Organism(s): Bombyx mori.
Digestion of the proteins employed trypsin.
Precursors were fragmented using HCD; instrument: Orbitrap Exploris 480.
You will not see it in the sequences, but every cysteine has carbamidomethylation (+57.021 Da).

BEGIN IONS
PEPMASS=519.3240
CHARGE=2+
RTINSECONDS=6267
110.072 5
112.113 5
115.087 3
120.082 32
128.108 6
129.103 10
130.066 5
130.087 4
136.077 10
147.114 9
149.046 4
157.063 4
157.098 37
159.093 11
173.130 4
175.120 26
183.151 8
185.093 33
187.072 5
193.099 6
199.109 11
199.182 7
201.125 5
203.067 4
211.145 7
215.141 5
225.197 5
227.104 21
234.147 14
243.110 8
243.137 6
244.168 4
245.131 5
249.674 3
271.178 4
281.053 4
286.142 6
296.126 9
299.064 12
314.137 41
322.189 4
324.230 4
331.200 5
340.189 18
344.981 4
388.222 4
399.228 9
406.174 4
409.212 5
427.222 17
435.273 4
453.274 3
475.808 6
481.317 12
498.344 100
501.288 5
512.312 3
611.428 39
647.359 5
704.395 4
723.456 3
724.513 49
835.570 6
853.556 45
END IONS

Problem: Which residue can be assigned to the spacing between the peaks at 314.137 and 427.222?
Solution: A gap of 113.085 fits leucine or isoleucine (L/I), residue mass 113.084.

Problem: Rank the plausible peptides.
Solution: SPELIPLLR
Match confidence: 99%
Next best: n/a

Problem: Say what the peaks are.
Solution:
ion	m/z
a2	157.098
y1	175.120
int(IP-28)	183.151
b2	185.093
int(PE-28)	199.109
int(IP)	211.145
int(EL-28)	215.141
int(PE)	227.104
int(EL)	243.137
y4(2+)	249.674
y2-17	271.178
a3	286.142
b3-18	296.126
b3	314.137
int(LIP)	324.230
int(PEL)	340.189
a4	399.228
b4-18	409.212
b4	427.222
int(PELI)	453.274
y8(2+)	475.808
y4-17	481.317
y4	498.344
y5	611.428
y6	724.513
y7	853.556